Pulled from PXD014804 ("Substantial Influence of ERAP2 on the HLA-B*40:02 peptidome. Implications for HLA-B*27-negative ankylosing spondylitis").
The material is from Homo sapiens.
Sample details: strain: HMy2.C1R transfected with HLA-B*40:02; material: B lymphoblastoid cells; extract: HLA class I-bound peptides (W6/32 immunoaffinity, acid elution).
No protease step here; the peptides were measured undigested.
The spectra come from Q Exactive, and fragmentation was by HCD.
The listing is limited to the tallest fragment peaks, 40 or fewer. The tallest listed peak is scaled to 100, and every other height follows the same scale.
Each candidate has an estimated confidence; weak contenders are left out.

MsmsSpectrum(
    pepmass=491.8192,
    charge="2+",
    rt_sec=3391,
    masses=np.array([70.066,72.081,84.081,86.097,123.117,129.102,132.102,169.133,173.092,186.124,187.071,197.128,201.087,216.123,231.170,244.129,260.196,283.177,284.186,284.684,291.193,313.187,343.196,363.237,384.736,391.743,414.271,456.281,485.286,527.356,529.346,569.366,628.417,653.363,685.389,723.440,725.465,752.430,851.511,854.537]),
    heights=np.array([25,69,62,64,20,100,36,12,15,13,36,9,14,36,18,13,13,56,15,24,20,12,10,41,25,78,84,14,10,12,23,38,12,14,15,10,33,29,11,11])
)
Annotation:
ion	m/z
y1 +L	132.102
y2 +K	260.196
y4 +PG	414.271
y5 +I	527.356
y8 +DVL	854.537
b2 +KD	244.129
b3 +V	343.196
b4 +L	456.281
b5 +I	569.366
b7 +PG	723.440
int. PGK	283.177
Imm-P	70.066
Imm-V	72.081
Imm-K-NH3	84.081
Imm-L/I	86.097
Call: KDVLIPGKL 0.99
Chemical formula: C46H83N11O12
Monoisotopic mass: 981.6223 Da
Protein: Endoplasmic reticulum resident protein 44 (ERP44, Q9BS26)
Protein positions: 336-344
Taxon: Homo sapiens